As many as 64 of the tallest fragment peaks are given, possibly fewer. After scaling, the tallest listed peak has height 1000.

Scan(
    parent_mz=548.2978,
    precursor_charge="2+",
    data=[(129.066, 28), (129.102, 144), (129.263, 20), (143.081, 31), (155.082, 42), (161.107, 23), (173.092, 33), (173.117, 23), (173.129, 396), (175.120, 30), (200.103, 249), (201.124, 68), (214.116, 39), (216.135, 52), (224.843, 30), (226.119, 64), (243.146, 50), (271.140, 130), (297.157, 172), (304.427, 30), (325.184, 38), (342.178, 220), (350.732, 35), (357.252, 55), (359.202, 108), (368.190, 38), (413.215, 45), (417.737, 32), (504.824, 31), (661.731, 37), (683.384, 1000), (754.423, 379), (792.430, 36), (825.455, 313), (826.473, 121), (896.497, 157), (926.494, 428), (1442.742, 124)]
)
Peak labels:
mz,ion
175.120,y1
359.202,y3
683.384,y6
754.423,y7
825.455,y8
896.497,y9
129.066,b2
200.103,b3
271.140,b4
342.178,b5
413.215,b6
243.146,a4
143.081,int(AA)
226.119,int(PQ)
297.157,int(APQ)
Candidate sequences:
1) AGAAAAPQVPSR (high)
Mods: none; Theoretical neutral mass: 1094.5833 Da; Precursor error: -2.0 ppm; Intensity explained: 61%; Bond coverage: 7 of 11; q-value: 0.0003; Precursor neutral mass: 1094.581 Da; Residues the ladder does not order: A1-G2, P7-V9, P10-S11

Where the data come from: Organisms in this study: Spodoptera frugiperda and Trichoplusia ni. Recorded for this sample: strain: High Five; material: cells; extract: tryptic peptides, high pH reversed-phase prefractionated; method: MaxQuant Andromeda peak list, HCD FTMS. Peptides were generated by digestion with trypsin. Charge deconvolution was applied to those fragments whose charge was readable.